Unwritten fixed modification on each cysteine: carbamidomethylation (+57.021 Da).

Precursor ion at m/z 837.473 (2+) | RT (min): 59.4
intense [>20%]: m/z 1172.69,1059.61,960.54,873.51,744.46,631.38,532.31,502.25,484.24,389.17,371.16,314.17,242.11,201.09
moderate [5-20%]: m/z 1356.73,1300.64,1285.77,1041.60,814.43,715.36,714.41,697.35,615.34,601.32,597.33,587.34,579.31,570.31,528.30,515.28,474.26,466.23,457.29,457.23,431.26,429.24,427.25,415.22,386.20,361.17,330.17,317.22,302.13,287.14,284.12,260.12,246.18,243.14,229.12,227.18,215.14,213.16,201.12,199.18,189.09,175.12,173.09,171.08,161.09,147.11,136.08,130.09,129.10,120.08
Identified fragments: 129.10 (y1-H2O), 130.09 (y1-NH3), 147.11 (y1), 161.09 (a2), 171.08 (b2-H2O), 173.09 (int. TA), 189.09 (b2), 199.18 (int. LL-CO), 201.09 (int. AE), 201.12 (int. VT), 213.16 (int. LV), 215.14 (int. EL-CO), 227.18 (int. LL), 242.11 (b3-H2O), 243.14 (int. EL), 246.18 (y2), 260.12 (b3), 284.12 (int. TAE-H2O), 287.14 (int. TNA), 302.13 (int. TAE), 314.17 (int. AEL), 317.22 (y3), 330.17 (int. SEL), 361.17 (a4), 371.16 (b4-H2O), 386.20 (int. VTNA), 389.17 (b4), 415.22 (int. TAEL), 427.25 (int. AELL), 429.24 (int. LVSE), 431.26 (y4), 474.26 (a5), 484.24 (b5-H2O), 502.25 (b5), 515.28 (y5-NH3), 532.31 (y5), 587.34 (a6), 597.33 (b6-H2O), 615.34 (b6), 631.38 (y6), 714.41 (b7), 744.46 (y7), 873.51 (y8), 960.54 (y9), 1041.60 (y10-H2O), 1059.61 (y10), 1172.69 (y11), 1285.77 (y12)
Interpretation: STAELLVSELVTNAVK 99%
Molecular formula: C73H128N18O26
Theoretical neutral mass: 1672.9247 Da
Explained intensity: 86%
Order taken from the database: S1-T2

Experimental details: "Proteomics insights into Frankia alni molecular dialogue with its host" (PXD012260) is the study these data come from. Source organism: Frankia alni ACN14a. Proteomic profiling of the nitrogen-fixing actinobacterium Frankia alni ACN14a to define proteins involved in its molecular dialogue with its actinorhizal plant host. Sample conditions: strain: ACN14a. Digestion of the proteins employed trypsin. Which instrument? Q Exactive.